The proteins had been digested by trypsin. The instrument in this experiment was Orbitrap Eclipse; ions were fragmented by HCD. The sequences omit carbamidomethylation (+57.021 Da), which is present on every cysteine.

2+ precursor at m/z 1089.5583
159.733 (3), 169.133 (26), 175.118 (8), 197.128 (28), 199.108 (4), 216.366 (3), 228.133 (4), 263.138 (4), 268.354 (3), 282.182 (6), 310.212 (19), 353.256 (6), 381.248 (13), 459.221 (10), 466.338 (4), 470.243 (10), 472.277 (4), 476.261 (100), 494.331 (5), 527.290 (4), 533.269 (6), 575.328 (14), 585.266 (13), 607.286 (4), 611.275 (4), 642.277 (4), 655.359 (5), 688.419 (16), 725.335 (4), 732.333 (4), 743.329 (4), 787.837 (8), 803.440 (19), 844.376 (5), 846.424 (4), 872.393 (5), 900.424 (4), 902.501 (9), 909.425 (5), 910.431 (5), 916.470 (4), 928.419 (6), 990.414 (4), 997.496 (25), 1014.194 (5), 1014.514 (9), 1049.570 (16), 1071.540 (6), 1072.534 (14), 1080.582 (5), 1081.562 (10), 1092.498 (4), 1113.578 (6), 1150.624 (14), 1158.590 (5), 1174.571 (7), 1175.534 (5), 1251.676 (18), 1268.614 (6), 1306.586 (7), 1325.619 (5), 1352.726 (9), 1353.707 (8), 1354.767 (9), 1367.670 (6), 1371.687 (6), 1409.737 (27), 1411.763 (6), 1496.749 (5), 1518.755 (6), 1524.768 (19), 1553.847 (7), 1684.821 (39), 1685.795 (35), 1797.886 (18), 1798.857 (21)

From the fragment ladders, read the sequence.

Neutral precursor mass: 2177.102 Da, from m/z 1089.5583 at charge 2+.

y series from the C-terminal end, starting value H2O + H+ (19.018):
y1 175.118: +156.100 = R
y? 476.261: +301.143 = a gap, left open
y? 575.328: +99.067 = V
y? 688.419: +113.091 = L/I
y? 803.440: +115.021 = D
y? 902.501: +99.061 = V
y? 1049.570: +147.069 = F
y? 1150.624: +101.054 = T
y? 1251.676: +101.052 = T
y? 1352.726: +101.050 = T
y? 1409.737: +57.011 = G
y? 1524.768: +115.031 = D
y? 1797.886: +273.118 = maybe C(+57.02) + L/I, or S + W; order not shown
Remainder from the last y ion to MH+: 380.22 = a gap, left open

The b ions, taken from the N-terminus, build up from a proton (1.007):
b? 282.182: +281.175 = a gap, left open
b? 381.248: +99.066 = V
b? 494.331: +113.083 = L/I

Between the cleavages of b 494.331 and y 1524.768, by the precursor mass: 160.02 = C(+57.02)

Combined: <gap 281.175>VLCDGTTTFVDLV<gap 301.143>R. These steps give only the mass of each gap. L is written for L/I.

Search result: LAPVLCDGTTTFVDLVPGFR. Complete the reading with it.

Gap 281.175 -> LAP (281.174)
Gap 301.143 -> PGF (301.143)
Whole peptide: calculated 2177.119 Da, measured 2177.102.

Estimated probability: 0.99
Matched peaks: [(169.133, "internal PV-28"), (175.118, "y1"), (197.128, "internal PV"), (282.182, "b3"), (310.212, "internal PVL"), (353.256, "a4"), (381.248, "b4"), (466.338, "a5"), (470.243, "internal PVLC"), (476.261, "y4"), (494.331, "b5"), (575.328, "y5"), (585.266, "internal PVLCD"), (688.419, "y6"), (803.440, "y7"), (902.501, "y8"), (997.496, "y18(2+)"), (1049.570, "y9"), (1080.582, "parent-18(2+)"), (1150.624, "y10"), (1251.676, "y11"), (1352.726, "y12"), (1409.737, "y13"), (1524.768, "y14"), (1684.821, "y15"), (1797.886, "y16")]